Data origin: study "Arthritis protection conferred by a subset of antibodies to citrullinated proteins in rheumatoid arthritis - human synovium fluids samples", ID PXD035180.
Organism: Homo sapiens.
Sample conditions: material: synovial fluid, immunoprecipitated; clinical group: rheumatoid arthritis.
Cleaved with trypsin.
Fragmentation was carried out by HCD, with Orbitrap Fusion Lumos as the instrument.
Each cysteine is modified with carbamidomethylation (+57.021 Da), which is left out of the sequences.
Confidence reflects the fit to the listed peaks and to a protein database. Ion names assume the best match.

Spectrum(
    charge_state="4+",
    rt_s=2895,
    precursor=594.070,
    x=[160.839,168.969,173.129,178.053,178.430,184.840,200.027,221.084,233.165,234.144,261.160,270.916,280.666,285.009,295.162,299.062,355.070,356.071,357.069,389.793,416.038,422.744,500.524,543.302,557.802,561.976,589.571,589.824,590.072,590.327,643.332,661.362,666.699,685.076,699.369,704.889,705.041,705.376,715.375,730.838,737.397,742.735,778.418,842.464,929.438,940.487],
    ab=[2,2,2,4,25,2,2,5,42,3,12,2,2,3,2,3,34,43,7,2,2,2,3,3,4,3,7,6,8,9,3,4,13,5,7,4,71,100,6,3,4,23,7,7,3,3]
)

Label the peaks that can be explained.
y2 +SK 234.144, y7 715.375, y10^2+ +EKL 543.302, y12^2+ +HV 661.362, y13^2+ +S 704.889, y14^2+ +F 778.418, y15^2+ +K 842.464, y15^3+ 561.976, y18^3+ +SNI 666.699, y19^3+ +D 705.041, y20^3+ +L 742.735, b2 +FL 261.160, a2 233.165, p-18^4+ 589.571, p-18^4+ iso1 589.824, p-18^4+ iso2 590.072, p-18^4+ iso3 590.327, y19^3+ iso1 705.376

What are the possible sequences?
FLDSNIKFSHVEKLGNNPVSK (0.99)

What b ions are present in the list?
b2.

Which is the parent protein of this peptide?
Apolipoprotein B-100 (APOB, P04114), residues 1430 to 1450.